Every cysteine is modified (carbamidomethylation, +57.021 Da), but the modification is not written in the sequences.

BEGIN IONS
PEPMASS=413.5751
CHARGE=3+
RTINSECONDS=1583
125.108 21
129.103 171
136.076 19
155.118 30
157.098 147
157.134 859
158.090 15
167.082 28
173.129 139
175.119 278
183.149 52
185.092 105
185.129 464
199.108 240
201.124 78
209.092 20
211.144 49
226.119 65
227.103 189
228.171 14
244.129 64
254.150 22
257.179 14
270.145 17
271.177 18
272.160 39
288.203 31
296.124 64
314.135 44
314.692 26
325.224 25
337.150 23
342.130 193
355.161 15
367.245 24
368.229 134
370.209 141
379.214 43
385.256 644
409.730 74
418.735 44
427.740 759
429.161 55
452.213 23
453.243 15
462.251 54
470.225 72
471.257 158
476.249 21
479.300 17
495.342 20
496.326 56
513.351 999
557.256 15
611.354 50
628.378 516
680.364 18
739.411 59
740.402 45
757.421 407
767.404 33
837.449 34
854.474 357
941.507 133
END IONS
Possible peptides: {"LALSPEDKPIR": "almost certain"}
Mods: none
Explained intensity: 79%
Cleavages seen: 8 of 10
Annotated peaks:
513.351: y4
157.134: a2
385.256: y3
628.378: y5
185.129: b2
757.421: y6
175.119: y1
199.108: internal PE-28
342.130: internal PED
227.103: internal PE
471.257: y8(2+)
157.098: internal SP-28
370.209: y6-18(2+)
173.129: internal LS-28
368.229: y3-17
941.507: y8
185.092: internal SP
201.124: internal LS
470.225: internal PEDK
296.124: internal SPE-18
244.129: internal DK
739.411: y6-18
496.326: y4-17
429.161: internal SPED
462.251: y8-18(2+)
183.149: internal PI-28
611.354: y5-17
211.144: internal PI
314.135: internal SPE
379.214: y6(2+)
272.160: internal ALS
288.203: y2
167.082: internal SP-18
314.692: y5(2+)
367.245: y3-18
254.150: internal ALS-18
209.092: internal PE-18
495.342: y4-18
271.177: y2-17
680.364: internal PEDKPI
158.090: y1-17
257.179: y4(2+)

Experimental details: Conditions of this sample: run type: standard. For these spectra the fragmentation method was HCD. The sample consists of synthetic peptides.